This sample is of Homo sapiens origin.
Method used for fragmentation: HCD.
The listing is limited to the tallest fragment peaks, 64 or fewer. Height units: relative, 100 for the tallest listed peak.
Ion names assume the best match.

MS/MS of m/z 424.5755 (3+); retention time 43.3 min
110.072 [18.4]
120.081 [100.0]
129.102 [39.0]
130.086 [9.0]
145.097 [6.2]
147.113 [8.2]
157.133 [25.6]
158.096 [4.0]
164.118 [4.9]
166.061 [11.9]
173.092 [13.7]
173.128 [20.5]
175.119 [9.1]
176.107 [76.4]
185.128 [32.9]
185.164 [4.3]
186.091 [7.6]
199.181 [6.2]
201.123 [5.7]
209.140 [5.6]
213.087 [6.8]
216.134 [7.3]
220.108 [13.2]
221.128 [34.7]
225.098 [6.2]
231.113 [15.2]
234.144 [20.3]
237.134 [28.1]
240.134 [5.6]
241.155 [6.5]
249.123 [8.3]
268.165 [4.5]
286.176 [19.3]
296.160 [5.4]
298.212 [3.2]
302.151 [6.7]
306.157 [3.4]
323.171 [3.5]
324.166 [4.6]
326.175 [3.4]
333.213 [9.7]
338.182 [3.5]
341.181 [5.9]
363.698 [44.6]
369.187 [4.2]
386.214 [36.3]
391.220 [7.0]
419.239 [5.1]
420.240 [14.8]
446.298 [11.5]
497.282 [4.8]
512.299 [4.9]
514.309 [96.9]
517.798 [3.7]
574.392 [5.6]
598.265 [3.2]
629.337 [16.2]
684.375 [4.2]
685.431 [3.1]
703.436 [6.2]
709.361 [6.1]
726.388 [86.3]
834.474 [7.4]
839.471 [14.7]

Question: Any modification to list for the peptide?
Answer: No, none to report.

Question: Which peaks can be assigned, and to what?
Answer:
120.081,Imm-F
145.097,int. TA-CO
157.133,int. AI-CO
173.092,int. TA
175.119,y1+
185.128,int. AI
213.087,int. PD
221.128,a2+
231.113,b2-H2O+
249.123,b2+
268.165,int. TAI-H2O
286.176,int. TAI
298.212,int. AIL
302.151,b3-H2O+
341.181,int. PDK
363.698,y6++
369.187,y3-NH3+
386.214,y3+
420.240,y7++
497.282,y4-NH3+
512.299,y9++
514.309,y4+
629.337,y5+
709.361,y6-NH3+
726.388,y6+
839.471,y7+

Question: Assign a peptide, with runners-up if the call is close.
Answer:
  FTAILPDKPNR (firm, 99%)

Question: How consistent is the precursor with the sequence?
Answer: The m/z calculates to 424.5751, so the error is +1.0 ppm.

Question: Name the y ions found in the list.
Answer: y1, y3, y4, y5, y6, y7 and y9.

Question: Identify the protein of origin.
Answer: Regulator of G-protein signaling 8 (RGS8, P57771), residues 30 to 40.

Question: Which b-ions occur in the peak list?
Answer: b2.